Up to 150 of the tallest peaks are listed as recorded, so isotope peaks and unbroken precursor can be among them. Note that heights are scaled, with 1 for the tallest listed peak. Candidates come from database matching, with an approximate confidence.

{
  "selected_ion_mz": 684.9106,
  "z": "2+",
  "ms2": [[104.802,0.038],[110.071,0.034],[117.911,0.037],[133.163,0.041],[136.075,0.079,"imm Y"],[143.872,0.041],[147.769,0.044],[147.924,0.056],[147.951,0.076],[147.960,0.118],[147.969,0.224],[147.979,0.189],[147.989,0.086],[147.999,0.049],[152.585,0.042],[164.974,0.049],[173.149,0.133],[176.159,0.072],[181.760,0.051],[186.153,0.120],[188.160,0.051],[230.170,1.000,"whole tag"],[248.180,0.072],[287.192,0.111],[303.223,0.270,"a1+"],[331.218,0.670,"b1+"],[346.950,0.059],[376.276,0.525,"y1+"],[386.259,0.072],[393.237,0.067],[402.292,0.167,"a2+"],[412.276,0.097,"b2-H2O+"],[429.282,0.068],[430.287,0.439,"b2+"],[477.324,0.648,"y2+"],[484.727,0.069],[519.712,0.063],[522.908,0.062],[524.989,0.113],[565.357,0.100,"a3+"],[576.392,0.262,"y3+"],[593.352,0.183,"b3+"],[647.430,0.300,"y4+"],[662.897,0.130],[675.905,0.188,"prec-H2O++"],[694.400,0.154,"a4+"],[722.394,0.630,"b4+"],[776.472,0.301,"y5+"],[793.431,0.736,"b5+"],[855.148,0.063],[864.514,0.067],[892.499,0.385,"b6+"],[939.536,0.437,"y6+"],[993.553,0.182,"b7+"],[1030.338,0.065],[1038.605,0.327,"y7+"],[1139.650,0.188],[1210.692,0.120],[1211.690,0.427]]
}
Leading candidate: (tmt)-TVYEAVTK(tmt) (99%)
Molecular formula: C57[13C]8H107N11[15N]2O18
Error: +0.0 ppm
Share of listed intensity explained: 71%
Bond coverage: 7 of 7
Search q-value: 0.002
Measured neutral mass: 1367.807 Da
Residues whose order the peaks leave open: none

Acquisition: The sample under study is from Canis lupus familiaris. The sample: strain: MDCK-II. Digested with trypsin. Instrument used: Orbitrap Fusion Lumos.